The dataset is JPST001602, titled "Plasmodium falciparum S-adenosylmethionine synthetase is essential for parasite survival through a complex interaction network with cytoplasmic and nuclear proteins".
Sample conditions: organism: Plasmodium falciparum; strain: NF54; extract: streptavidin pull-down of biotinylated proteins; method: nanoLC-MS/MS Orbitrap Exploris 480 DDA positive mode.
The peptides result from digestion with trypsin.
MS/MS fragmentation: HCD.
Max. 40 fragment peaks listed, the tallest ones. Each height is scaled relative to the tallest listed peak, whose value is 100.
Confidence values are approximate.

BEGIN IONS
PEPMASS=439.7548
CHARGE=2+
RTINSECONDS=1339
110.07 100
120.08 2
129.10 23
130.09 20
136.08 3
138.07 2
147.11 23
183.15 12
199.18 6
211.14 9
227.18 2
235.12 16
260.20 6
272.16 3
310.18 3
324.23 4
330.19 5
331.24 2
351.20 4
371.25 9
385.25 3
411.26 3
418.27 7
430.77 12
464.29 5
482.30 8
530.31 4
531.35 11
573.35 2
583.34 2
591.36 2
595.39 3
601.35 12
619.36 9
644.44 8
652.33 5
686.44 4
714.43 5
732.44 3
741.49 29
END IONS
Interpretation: LLNDYIK (unlikely); LLYDNLK (unlikely); M[Oxidation]SLLASLK (unlikely); IIINDYK (unlikely)
The fragments do not clearly separate these candidates.
Precursor neutral mass: 877.495 Da
Annotation (first sequence): 129.10 y(1)-18, 130.09 y(1)-17, 136.08 Imm-Y, 147.11 y(1), 199.18 a(2), 227.18 b(2), 260.20 y(2), 652.33 y(5)
Looks chimeric with: HPIISALK/2 at m/z 439.78, with 235.12 b(2), 331.24 y(3), 418.27 y(4), 531.35 y(5), 619.36 b(6), 644.44 y(6), 732.44 b(7), 741.49 y(7)